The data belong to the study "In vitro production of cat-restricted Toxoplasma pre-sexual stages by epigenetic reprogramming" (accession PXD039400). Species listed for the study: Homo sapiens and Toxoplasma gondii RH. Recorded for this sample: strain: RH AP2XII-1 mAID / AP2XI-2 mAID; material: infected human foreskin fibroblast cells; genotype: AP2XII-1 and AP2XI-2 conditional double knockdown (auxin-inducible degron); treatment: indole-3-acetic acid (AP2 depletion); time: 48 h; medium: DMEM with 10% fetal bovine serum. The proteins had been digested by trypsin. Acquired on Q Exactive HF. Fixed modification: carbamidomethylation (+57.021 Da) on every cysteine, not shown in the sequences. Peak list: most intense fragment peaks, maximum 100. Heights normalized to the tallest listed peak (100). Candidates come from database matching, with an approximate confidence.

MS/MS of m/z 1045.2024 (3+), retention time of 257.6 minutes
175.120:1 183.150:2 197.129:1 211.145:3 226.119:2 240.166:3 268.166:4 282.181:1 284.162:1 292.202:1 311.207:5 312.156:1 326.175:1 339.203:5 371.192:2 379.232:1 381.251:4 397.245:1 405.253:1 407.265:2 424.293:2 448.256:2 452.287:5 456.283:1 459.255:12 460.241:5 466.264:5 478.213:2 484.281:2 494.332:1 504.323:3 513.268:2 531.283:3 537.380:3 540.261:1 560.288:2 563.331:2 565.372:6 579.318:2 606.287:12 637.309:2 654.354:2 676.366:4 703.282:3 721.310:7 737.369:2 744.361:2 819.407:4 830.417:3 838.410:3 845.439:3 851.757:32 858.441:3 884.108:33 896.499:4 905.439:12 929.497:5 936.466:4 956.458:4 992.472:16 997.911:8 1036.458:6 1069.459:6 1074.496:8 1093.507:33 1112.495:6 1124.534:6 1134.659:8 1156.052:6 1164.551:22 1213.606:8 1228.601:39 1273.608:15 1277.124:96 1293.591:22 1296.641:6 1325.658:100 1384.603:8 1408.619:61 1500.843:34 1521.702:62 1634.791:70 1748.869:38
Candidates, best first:
* LPVSSPPPLVGDVCTLVEGGDDRIEAPSEK [0.90]
Mods: only the fixed ones; Molecular formula: C135H221N35O48S; Error: +6.5 ppm; Intensity explained: 32%; Backbone bonds with an ion: 10 of 29; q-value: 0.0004; From protein: Putative signal recognition particle domain protein (BN1205_061170, B9Q734); Position in protein: 233-262; Stretches of unproven order: L1-P2, V3-S4, P8-C14, T15-E18, G19-D22, R23-E25, P27-K30
Peak labels:
  183.15 a2
  211.15 b2
  284.16 internal-PVS
  292.20 b3-H2O
  371.19 internal-PVSS
  379.23 b4-H2O
  397.25 b4
  405.25 internal-PPPL
  407.27 internal-PPLV
  456.28 a5
  460.24 y4
  466.26 b5-H2O
  484.28 b5
  504.32 internal-PPPLV
  513.27 y5-H2O
  531.28 y5
  579.32 internal-PPLVGD
  637.31 y12++
  858.44 y16++
  929.50 y8
  1228.60 y23++
  1273.61 y12
  1277.12 y24++
  1325.66 y25++